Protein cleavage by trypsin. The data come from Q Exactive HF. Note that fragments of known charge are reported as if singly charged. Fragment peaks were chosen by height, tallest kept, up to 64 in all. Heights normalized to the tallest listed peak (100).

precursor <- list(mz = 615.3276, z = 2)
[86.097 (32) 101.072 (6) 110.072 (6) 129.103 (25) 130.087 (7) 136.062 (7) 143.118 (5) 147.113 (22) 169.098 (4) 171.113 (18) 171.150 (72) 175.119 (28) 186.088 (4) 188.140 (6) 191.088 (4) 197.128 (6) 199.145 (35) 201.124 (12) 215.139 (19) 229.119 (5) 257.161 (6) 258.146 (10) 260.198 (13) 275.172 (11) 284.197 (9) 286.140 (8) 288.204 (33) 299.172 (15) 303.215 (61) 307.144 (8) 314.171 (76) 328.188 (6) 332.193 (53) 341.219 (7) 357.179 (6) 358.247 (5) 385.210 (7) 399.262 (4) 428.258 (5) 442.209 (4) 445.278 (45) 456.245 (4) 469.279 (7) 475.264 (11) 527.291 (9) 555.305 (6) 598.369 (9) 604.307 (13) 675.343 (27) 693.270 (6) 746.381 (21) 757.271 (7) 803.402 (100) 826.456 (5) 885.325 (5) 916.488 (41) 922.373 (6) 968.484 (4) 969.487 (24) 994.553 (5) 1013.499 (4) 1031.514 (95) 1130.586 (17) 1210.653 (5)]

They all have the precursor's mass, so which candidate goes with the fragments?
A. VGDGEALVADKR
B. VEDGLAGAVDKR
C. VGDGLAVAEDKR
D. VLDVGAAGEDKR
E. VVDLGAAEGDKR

It is E, VVDLGAAEGDKR.

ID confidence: almost certain, 99%
Fragment assignments:
803.402,y8
1031.514,y10
314.171,b3
171.150,a2
303.215,y2
916.488,y9
199.145,b2
86.097,L/I immonium
175.119,y1
675.343,y6
746.381,y7
171.113,int. LG
1130.586,y11
604.307,y5
201.124,int. DL-CO
475.264,y4
286.140,int. DLG
385.210,int. VDLG
357.179,int. DLGA
328.188,int. VDL
229.119,int. DL
143.118,int. LG-CO
1013.499,y10-H2O